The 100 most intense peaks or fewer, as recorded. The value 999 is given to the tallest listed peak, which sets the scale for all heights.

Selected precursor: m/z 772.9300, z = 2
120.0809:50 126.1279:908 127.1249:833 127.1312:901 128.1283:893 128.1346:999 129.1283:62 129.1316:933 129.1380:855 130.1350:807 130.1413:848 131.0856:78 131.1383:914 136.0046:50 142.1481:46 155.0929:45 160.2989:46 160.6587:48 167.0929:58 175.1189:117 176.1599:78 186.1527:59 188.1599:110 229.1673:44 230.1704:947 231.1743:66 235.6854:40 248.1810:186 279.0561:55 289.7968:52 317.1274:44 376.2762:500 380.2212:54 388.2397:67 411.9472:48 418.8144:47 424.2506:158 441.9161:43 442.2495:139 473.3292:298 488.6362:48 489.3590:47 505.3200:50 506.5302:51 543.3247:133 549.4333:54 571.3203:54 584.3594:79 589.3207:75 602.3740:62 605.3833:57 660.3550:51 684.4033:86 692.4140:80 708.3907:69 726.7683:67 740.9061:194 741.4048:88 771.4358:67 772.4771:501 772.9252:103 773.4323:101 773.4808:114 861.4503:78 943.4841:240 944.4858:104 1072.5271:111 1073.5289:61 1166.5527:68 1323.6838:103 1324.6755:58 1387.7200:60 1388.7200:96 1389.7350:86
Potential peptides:
  (tmt)-H(cam)FISGDEPK(tmt)	90%
Molecular formula: C64[13C]8H111N15[15N]2O20
Calculated monoisotopic mass: 1543.8400 Da
Error: +3.5 ppm
Bonds covered: 6 of 8
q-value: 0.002
Protein match: 2',3'-cyclic-nucleotide 3'-phosphodiesterase (Cnp, P16330)
Residues: 224-232
Measured neutral mass: 1543.845 Da
Fragment annotation: [(376.2762, "y1"), (473.3292, "y2"), (602.3740, "y3"), (861.4503, "y6"), (424.2506, "b1"), (571.3203, "b2"), (684.4033, "b3"), (943.4841, "b6"), (1072.5271, "b7"), (584.3594, "y3-H2O"), (543.3247, "a2"), (772.9252, "precursor++"), (120.0809, "imm(F)"), (230.1704, "cleaved tag"), (126.1279, "reporter ion"), (127.1249, "reporter ion"), (127.1312, "reporter ion"), (128.1283, "reporter ion"), (128.1346, "reporter ion"), (129.1283, "reporter ion"), (129.1316, "reporter ion"), (129.1380, "reporter ion"), (130.1350, "reporter ion"), (130.1413, "reporter ion"), (131.1383, "reporter ion"), (231.1743, "cleaved tag isotope"), (773.4323, "precursor++ isotope"), (944.4858, "b6 isotope"), (1073.5289, "b7 isotope")]

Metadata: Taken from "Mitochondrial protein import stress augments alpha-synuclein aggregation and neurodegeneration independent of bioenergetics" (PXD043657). Sample organism: Mus musculus. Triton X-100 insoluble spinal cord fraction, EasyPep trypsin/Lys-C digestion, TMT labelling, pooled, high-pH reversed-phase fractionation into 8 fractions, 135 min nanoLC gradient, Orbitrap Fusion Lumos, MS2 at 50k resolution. Sample details: material: spinal cord, Triton X-100 insoluble fraction; extract: 0.5% Triton X-100 insoluble fraction. Protease used: trypsin. Mass spectrometer used: Orbitrap Fusion Lumos.